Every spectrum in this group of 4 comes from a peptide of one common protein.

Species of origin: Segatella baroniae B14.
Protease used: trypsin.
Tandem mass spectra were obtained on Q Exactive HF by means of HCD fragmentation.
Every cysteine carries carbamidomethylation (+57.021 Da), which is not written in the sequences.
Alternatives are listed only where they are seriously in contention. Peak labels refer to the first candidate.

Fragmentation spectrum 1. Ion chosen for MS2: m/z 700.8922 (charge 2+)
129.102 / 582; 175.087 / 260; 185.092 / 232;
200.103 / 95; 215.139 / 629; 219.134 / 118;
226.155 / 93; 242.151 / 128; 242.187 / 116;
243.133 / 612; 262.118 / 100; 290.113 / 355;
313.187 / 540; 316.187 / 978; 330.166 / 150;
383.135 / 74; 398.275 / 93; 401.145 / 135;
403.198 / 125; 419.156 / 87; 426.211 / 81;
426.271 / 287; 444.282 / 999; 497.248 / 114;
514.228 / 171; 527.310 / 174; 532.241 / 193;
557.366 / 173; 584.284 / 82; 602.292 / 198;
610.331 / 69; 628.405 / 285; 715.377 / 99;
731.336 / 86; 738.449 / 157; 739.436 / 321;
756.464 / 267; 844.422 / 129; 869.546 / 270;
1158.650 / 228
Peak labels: 219.134 (y2) | 316.187 (y3) | 444.282 (y4) | 557.366 (y5) | 628.405 (y6) | 756.464 (y7) | 869.546 (y8) | 1158.650 (y10) | 243.133 (b2) | 330.166 (b3) | 532.241 (b4) | 844.422 (b7) | 426.271 (y4-H2O) | 738.449 (y7-H2O) | 739.436 (y7-NH3) | 527.310 (y9-H2O 2+) | 514.228 (b4-H2O) | 215.139 (a2) | 185.092 (int. PS) | 200.103 (int. QA) | 226.155 (int. KP) | 242.151 (int. LQ) | 242.187 (int. IK) | 262.118 (int. SW[+15.9949]-CO) | 290.113 (int. SW[+15.9949]) | 313.187 (int. LQA) | 401.145 (int. ESW[+15.9949]-H2O) | 403.198 (int. SW[+15.9949]L) | 419.156 (int. ESW[+15.9949])
Putative peptide: IESW[+15.9949]LQAIKPSL (confidence 90%)

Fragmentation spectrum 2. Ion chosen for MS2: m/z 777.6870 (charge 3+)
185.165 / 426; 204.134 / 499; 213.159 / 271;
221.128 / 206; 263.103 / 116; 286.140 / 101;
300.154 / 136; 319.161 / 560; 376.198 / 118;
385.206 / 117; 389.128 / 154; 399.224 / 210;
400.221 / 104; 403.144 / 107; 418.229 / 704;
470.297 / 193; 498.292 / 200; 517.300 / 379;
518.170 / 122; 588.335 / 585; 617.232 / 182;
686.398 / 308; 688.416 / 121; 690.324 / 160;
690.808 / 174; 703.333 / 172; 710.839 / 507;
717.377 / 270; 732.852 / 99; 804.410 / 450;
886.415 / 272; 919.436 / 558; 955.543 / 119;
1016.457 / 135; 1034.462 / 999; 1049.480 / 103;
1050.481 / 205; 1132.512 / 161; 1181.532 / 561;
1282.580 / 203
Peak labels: 204.134 (y2) | 319.161 (y3) | 418.229 (y4) | 517.300 (y5) | 588.335 (y6) | 717.377 (y7) | 804.410 (y8) | 919.436 (y9) | 1034.462 (y10) | 1181.532 (y11) | 1282.580 (y12) | 213.159 (b2) | 399.224 (b4) | 498.292 (b5) | 886.415 (b9) | 1049.480 (b10) | 400.221 (y4-H2O) | 1016.457 (y10-H2O) | 1132.512 (b11-H2O) | 185.165 (a2) | 470.297 (a5) | 263.103 (int. FD) | 286.140 (int. EGV) | 300.154 (int. LEG) | 385.206 (int. AVVD) | 389.128 (int. SADD) | 403.144 (int. DSEA)
Putative peptide: VLEGVSADDYTFDDSEAVVDGK (confidence 99%)

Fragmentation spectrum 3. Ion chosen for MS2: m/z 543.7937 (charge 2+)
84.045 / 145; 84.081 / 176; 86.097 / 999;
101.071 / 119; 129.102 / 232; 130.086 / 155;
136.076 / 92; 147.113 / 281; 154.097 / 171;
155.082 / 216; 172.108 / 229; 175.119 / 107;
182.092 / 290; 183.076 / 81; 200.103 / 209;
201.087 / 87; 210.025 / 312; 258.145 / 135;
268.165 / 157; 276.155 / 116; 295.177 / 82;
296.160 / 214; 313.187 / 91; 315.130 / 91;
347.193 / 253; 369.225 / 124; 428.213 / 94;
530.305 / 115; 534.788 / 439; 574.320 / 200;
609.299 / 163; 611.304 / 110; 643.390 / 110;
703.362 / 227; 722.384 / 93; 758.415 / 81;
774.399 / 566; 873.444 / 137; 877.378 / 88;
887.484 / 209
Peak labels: 147.113 (y1) | 276.155 (y2) | 347.193 (y3) | 574.320 (y5) | 703.362 (y6) | 774.399 (y7) | 887.484 (y8) | 200.103 (b2) | 313.187 (b3) | 129.102 (y1-H2O) | 130.086 (y1-NH3) | 258.145 (y2-H2O) | 182.092 (b2-H2O) | 183.076 (b2-NH3) | 295.177 (b3-H2O) | 296.160 (b3-NH3) | 609.299 (b6-H2O) | 722.384 (b7-H2O) | 101.071 (a1) | 172.108 (a2) | 534.788 (p-H2O 2+) | 201.087 (int. AE) | 315.130 (int. AEN) | 428.213 (int. IAEN) | 84.045 (immonium E-H2O) | 84.081 (immonium K-NH3) | 86.097 (immonium L/I)
Putative peptide: QAIAENIAEK (confidence 99%)

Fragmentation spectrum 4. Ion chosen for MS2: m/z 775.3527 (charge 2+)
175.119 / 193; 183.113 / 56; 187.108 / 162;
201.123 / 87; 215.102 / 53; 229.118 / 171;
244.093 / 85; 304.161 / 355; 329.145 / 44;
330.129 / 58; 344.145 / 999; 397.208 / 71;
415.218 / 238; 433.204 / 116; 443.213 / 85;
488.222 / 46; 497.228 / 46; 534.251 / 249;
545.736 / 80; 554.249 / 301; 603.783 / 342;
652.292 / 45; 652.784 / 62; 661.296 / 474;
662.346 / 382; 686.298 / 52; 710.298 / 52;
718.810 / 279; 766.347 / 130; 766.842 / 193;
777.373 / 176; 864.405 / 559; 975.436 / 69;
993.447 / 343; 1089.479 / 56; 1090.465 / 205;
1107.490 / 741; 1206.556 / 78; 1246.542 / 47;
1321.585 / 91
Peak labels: 175.119 (y1) | 304.161 (y2) | 433.204 (y3) | 534.251 (y4) | 662.346 (y5) | 777.373 (y6) | 864.405 (y7) | 993.447 (y8) | 497.228 (y8 2+) | 1107.490 (y9) | 554.249 (y9 2+) | 1206.556 (y10) | 603.783 (y10 2+) | 1321.585 (y11) | 661.296 (y11 2+) | 718.810 (y12 2+) | 229.118 (b2) | 344.145 (b3) | 443.213 (b4) | 686.298 (b6) | 1246.542 (b11) | 975.436 (y8-H2O) | 488.222 (y8-H2O 2+) | 1089.479 (y9-H2O) | 1090.465 (y9-NH3) | 545.736 (y9-NH3 2+) | 652.292 (y11-H2O 2+) | 652.784 (y11-NH3 2+) | 710.298 (y12-NH3 2+) | 201.123 (a2) | 415.218 (a4) | 766.347 (p-H2O 2+) | 766.842 (p-NH3 2+) | 187.108 (int. DV-CO) | 215.102 (int. DV) | 244.093 (int. NE) | 329.145 (int. DVN) | 330.129 (int. DDV)
Putative peptide: LDDVNESDKTEER (confidence 99%)

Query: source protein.
Flavodoxin (PBR_2474, D8DZB4).

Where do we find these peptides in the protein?
QAIAENIAEK (16-25), VLEGVSADDYTFDDSEAVVDGK (113-134), LDDVNESDKTEER (140-152), IESWLQAIKPSL (153-164).

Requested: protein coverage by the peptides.
57 of the 164 residues, or 35%.